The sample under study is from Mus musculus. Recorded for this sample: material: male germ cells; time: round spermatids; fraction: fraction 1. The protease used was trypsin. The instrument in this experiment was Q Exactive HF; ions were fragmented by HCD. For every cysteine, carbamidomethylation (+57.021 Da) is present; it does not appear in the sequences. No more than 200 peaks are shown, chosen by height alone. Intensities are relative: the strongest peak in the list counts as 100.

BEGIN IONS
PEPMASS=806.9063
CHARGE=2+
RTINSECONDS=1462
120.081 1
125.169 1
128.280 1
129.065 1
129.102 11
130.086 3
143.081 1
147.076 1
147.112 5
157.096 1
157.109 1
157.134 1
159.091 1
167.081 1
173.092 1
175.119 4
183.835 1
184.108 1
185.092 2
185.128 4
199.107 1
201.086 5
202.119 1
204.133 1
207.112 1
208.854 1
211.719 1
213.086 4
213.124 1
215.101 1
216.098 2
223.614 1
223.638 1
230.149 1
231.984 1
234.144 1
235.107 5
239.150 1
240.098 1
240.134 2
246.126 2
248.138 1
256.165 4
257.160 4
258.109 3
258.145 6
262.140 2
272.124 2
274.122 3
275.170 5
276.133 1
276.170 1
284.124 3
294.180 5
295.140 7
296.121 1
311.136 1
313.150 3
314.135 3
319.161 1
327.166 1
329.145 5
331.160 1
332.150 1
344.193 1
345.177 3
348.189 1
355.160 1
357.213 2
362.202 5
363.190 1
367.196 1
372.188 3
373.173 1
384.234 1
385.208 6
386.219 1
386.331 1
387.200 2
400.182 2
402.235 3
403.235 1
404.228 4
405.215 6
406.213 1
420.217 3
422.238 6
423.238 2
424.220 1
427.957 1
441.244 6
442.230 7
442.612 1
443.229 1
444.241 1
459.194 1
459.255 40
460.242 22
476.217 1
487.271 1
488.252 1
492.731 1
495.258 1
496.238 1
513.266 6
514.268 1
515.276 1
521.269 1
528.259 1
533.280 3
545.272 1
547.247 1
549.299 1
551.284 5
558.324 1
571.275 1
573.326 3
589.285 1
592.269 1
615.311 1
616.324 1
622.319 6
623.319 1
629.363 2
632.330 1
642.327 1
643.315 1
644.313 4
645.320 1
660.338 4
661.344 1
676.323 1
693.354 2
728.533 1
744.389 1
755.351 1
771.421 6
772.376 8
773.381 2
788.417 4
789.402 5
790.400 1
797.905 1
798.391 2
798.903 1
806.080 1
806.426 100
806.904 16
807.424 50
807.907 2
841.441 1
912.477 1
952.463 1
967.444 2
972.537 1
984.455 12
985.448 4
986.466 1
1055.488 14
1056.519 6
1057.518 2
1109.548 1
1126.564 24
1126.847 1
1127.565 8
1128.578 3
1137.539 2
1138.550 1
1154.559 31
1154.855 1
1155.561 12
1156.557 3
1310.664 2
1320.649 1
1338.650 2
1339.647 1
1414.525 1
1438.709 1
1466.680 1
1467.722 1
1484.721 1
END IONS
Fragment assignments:
147.112 → y1
275.170 → y2
362.202 → y3
459.255 → y4
558.324 → y5
629.363 → y6
744.389 → y7
841.441 → y8
384.234 → b3
644.313 → b5
772.376 → b6
984.455 → b8
492.731 → b8²⁺
1055.488 → b9
1154.559 → b10
1338.650 → b12
129.102 → y1-H2O
130.086 → y1-NH3
257.160 → y2-H2O
258.145 → y2-NH3
344.193 → y3-H2O
345.177 → y3-NH3
441.244 → y4-H2O
442.230 → y4-NH3
952.463 → y9-NH3
1438.709 → y13-H2O
239.150 → b2-NH3
755.351 → b6-NH3
1137.539 → b10-NH3
616.324 → a5
1126.564 → a10
797.905 → precursor-H2O²⁺
798.391 → precursor-NH3²⁺
806.904 → precursor²⁺
157.096 → PS-CO internal
167.081 → PS-H2O internal
185.092 → PS internal
213.086 → PD internal
216.098 → SQ internal
240.098 → EQ-H2O internal
258.109 → EQ internal
284.124 → PDA internal
295.140 → PSQ-H2O internal
313.150 → PSQ internal
355.160 → EQP internal
645.320 → b5 iso1
773.381 → b6 iso1
1127.565 → a10 iso1
1128.578 → a10 iso2
1138.550 → b10-NH3 iso1
1155.561 → b10 iso1
1156.557 → b10 iso2
1339.647 → b12 iso1
Best hit: RVQMEQPDAVPSQK [high, 98%]
Chemical formula: C67H113N21O23S; Theoretical neutral mass: 1611.8039 Da; Precursor error: -3.6 ppm; Bonds covered: 10 of 13; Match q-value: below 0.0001; Protein match: Tetratricopeptide repeat protein 21B (Ttc21b, Q0HA38); Protein positions: 866-879; Protein's organism: Mus musculus